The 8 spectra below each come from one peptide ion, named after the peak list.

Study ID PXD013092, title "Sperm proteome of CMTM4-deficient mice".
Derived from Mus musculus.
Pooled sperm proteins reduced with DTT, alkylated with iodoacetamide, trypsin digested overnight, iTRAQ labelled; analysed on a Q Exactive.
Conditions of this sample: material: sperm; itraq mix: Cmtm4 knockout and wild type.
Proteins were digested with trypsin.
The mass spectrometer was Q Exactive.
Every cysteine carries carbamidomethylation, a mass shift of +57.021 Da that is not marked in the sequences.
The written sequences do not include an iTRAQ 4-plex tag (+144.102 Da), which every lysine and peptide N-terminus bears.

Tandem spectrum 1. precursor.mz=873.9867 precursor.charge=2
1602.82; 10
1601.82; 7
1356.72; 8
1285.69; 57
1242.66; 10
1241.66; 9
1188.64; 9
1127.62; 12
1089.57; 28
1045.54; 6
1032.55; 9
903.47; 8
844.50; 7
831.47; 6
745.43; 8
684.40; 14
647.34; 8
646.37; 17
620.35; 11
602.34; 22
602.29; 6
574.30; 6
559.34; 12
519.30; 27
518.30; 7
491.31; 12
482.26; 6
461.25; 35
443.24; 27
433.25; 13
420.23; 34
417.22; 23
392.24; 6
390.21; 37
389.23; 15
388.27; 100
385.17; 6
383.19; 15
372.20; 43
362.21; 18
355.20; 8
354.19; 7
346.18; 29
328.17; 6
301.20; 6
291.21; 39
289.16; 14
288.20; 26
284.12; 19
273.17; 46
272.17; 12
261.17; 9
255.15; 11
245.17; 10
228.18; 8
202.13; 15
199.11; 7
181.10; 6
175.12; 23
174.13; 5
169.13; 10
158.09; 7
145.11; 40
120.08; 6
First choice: QFVTPADVVSGNPK
Confidence: 0.99
Other candidates: none
Error: +1.9 ppm; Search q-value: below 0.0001; Residues the ladder does not order: P5-D7, G11-N12
Matched peaks: 291.21 is y1 | 388.27 is y2 | 559.34 is y4 | 646.37 is y5 | 745.43 is y6 | 844.50 is y7 | 1127.62 is y10 | 273.17 is b1 | 420.23 is b2 | 519.30 is b3 | 620.35 is b4 | 903.47 is b7 | 1188.64 is b10 | 602.34 is b4-H2O | 245.17 is a1 | 392.24 is a2 | 491.31 is a3 | 284.12 is int. PAD | 383.19 is int. PADV | 385.17 is int. TPAD | 482.26 is int. PADVV | 120.08 is Imm-F | 145.11 is tag ion

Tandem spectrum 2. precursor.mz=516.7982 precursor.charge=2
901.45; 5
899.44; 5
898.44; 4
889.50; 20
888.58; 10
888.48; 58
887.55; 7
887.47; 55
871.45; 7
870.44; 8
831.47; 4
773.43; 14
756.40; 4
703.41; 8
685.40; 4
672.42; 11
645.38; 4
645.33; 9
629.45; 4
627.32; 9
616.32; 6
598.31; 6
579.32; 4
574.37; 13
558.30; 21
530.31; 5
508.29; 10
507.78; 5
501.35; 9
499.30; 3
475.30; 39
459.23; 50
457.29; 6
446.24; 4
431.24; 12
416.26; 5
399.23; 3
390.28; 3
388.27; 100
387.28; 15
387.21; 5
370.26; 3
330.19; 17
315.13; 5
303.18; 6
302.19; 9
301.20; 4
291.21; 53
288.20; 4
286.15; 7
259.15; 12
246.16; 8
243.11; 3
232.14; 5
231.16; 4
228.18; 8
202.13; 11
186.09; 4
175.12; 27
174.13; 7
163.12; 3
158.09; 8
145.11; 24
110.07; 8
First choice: GQEVSPK
Confidence: 0.99
Other candidates: none
Error: -3.5 ppm; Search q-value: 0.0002; Residues the ladder does not order: none
Matched peaks: 291.21 is y1 | 388.27 is y2 | 475.30 is y3 | 574.37 is y4 | 703.41 is y5 | 831.47 is y6 | 202.13 is b1 | 330.19 is b2 | 459.23 is b3 | 558.30 is b4 | 645.33 is b5 | 370.26 is y2-H2O | 457.29 is y3-H2O | 685.40 is y5-H2O | 627.32 is b5-H2O | 174.13 is a1 | 302.19 is a2 | 431.24 is a3 | 530.31 is a4 | 508.29 is parent-NH3 2+ | 145.11 is tag ion

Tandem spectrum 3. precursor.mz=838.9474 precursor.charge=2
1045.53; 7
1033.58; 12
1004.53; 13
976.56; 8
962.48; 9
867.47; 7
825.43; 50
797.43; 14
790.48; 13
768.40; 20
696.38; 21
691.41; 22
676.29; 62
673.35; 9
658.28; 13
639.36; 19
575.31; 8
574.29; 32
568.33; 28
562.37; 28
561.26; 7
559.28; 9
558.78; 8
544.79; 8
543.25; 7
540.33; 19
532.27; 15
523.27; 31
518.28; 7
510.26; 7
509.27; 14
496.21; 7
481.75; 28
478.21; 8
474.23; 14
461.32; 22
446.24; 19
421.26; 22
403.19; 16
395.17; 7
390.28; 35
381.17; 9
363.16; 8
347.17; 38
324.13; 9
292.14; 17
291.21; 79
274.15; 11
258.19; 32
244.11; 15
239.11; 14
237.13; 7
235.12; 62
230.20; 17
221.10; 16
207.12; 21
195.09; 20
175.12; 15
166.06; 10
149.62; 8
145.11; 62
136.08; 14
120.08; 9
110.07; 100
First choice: SDVQVHVPTFTFR
Confidence: 0.99
Other candidates: none
Error: -0.1 ppm; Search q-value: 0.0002; Residues the ladder does not order: S1-D2, P8-F12
Matched peaks: 175.12 is y1 | 768.40 is y6 | 867.47 is y7 | 1004.53 is y8 | 347.17 is b2 | 446.24 is b3 | 574.29 is b4 | 110.07 is Imm-H | 120.08 is Imm-F | 145.11 is tag ion

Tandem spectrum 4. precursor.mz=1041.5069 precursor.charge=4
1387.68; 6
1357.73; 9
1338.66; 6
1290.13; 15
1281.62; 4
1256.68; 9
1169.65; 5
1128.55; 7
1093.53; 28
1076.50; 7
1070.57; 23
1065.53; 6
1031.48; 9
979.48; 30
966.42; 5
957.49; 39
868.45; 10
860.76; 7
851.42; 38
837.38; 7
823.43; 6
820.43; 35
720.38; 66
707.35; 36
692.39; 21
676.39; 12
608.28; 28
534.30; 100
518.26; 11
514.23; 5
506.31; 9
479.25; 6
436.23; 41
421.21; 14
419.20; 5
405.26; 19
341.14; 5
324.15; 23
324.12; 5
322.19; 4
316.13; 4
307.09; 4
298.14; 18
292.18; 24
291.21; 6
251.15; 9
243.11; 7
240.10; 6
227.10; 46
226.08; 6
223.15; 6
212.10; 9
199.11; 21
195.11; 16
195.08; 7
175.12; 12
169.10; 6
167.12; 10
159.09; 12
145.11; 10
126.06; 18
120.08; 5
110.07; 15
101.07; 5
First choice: FIEWMQNPEAPPPPEPTWEEQQTSVLHLVGDNFR
Confidence: 0.99
Other candidates: none
Error: -0.8 ppm; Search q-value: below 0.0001; Residues the ladder does not order: P8-P11, P13-E15, P16-Q22, G30-D31
Matched peaks: 175.12 is y1 | 322.19 is y2 | 436.23 is y3 | 608.28 is y5 | 707.35 is y6 | 820.43 is y7 | 957.49 is y8 | 479.25 is y8 2+ | 1070.57 is y9 | 1169.65 is y10 | 1256.68 is y11 | 1357.73 is y12 | 1128.55 is y19 2+ | 1290.13 is y22 2+ | 1338.66 is y23 2+ | 292.18 is b1 | 405.26 is b2 | 534.30 is b3 | 720.38 is b4 | 851.42 is b5 | 979.48 is b6 | 1093.53 is b7 | 419.20 is y3-NH3 | 1281.62 is y22-NH3 2+ | 1076.50 is b7-NH3 | 506.31 is a3 | 692.39 is a4 | 823.43 is a5 | 1065.53 is a7 | 167.12 is int. PP-CO | 169.10 is int. AP | 195.11 is int. PP | 199.11 is int. PT | 212.10 is int. NP | 223.15 is int. LH-CO | 227.10 is int. PE | 243.11 is int. QN | 251.15 is int. LH | 298.14 is int. PEA | 316.13 is int. EW | 324.15 is int. PPE | 341.14 is int. NPE | 421.21 is int. PPPE | 514.23 is int. EPTW | 518.26 is int. PPPPE | 101.07 is Imm-Q | 110.07 is Imm-H | 120.08 is Imm-F | 159.09 is Imm-W | 145.11 is tag ion

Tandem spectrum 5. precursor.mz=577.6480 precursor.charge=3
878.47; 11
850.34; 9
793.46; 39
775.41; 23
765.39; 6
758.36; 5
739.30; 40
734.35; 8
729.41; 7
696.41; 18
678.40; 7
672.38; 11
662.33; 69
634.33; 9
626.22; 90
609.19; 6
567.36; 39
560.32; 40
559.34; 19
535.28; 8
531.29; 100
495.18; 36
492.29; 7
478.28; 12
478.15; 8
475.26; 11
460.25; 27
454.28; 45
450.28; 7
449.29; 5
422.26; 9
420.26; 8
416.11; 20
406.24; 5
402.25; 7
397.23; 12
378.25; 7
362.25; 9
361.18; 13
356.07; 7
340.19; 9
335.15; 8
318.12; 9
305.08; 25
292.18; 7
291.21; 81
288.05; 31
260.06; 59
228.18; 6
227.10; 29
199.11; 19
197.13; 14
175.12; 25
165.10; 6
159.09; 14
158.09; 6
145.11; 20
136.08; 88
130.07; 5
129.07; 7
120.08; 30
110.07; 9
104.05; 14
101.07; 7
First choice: SEVAMLYPELYK
Confidence: 0.99
Other candidates: none
Error: +1.0 ppm; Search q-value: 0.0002; Residues the ladder does not order: S1-E2
Matched peaks: 291.21 is y1 | 454.28 is y2 | 567.36 is y3 | 696.41 is y4 | 793.46 is y5 | 397.23 is y5 2+ | 361.18 is b2 | 460.25 is b3 | 531.29 is b4 | 662.33 is b5 | 775.41 is b6 | 678.40 is y4-H2O | 634.33 is a5 | 199.11 is int. PE-CO | 227.10 is int. PE | 340.19 is int. PEL | 104.05 is Imm-M | 136.08 is Imm-Y | 145.11 is tag ion

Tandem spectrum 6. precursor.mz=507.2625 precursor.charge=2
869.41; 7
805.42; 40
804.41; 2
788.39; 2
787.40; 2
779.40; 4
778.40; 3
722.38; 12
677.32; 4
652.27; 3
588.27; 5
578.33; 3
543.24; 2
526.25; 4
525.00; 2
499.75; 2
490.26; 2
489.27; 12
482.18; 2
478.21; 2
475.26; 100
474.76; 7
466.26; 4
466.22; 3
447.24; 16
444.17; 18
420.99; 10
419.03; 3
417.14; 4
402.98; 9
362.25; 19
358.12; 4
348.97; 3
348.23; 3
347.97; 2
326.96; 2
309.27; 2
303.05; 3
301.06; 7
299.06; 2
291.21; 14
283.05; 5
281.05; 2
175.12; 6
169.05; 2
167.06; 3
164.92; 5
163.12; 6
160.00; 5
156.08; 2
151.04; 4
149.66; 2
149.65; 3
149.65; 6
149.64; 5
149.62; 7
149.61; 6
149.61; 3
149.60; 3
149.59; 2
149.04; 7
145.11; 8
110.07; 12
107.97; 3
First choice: M(ox)GSSEAK
Confidence: 0.90
Other candidates: none
Error: +0.2 ppm; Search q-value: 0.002; Residues the ladder does not order: G2-S3, S4-E5
Matched peaks: 291.21 is y1 | 362.25 is y2 | 578.33 is y4 | 722.38 is y6 | 652.27 is b5 | 588.27 is b5-CH4SO | 475.26 is parent-CH4SO 2+ | 145.11 is tag ion

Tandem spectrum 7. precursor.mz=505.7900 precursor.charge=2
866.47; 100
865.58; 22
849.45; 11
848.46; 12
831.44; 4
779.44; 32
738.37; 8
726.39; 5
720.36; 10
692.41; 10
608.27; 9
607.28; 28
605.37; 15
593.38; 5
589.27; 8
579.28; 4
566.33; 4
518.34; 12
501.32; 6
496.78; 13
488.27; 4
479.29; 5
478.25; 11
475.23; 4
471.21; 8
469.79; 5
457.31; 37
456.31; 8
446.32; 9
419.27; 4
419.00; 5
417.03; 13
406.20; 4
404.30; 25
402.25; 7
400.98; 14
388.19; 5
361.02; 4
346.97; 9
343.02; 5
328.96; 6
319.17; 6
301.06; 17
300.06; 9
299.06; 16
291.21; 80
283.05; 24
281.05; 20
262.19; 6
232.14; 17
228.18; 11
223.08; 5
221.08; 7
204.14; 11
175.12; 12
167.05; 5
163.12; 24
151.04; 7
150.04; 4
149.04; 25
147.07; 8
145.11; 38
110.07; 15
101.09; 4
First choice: SSSSNLK
Confidence: 0.99
Other candidates: none
Error: +0.7 ppm; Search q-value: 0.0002; Residues the ladder does not order: none
Matched peaks: 291.21 is y1 | 404.30 is y2 | 518.34 is y3 | 605.37 is y4 | 692.41 is y5 | 779.44 is y6 | 232.14 is b1 | 319.17 is b2 | 406.20 is b3 | 607.28 is b5 | 720.36 is b6 | 501.32 is y3-NH3 | 388.19 is b3-H2O | 475.23 is b4-H2O | 589.27 is b5-H2O | 204.14 is a1 | 579.28 is a5 | 496.78 is parent-H2O 2+ | 145.11 is tag ion

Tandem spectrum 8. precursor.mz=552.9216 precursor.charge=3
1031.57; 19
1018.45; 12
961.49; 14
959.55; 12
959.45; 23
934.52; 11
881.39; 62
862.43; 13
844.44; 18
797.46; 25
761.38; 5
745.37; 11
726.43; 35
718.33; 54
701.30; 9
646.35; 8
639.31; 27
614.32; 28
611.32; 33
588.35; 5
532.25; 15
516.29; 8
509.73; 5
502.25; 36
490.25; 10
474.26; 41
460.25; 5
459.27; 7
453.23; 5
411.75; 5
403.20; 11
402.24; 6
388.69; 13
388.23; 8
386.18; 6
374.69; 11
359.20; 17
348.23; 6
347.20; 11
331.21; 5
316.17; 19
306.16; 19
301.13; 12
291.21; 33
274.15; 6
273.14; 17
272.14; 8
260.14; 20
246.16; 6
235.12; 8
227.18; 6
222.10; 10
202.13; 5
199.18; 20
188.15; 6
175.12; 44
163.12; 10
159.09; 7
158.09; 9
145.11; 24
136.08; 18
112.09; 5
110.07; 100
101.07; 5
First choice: GNWHHYWENNR
Confidence: 0.99
Other candidates: none
Error: -2.0 ppm; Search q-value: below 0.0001; Residues the ladder does not order: none
Matched peaks: 175.12 is y1 | 403.20 is y3 | 532.25 is y4 | 718.33 is y5 | 881.39 is y6 | 1018.45 is y7 | 509.73 is y7 2+ | 202.13 is b1 | 316.17 is b2 | 502.25 is b3 | 639.31 is b4 | 388.69 is b5 2+ | 158.09 is y1-NH3 | 272.14 is y2-NH3 | 386.18 is y3-NH3 | 701.30 is y5-NH3 | 474.26 is a3 | 611.32 is a4 | 273.14 is int. NW-CO | 301.13 is int. NW | 110.07 is Imm-H | 112.09 is Imm-R-NH3 | 136.08 is Imm-Y | 159.09 is Imm-W | 145.11 is tag ion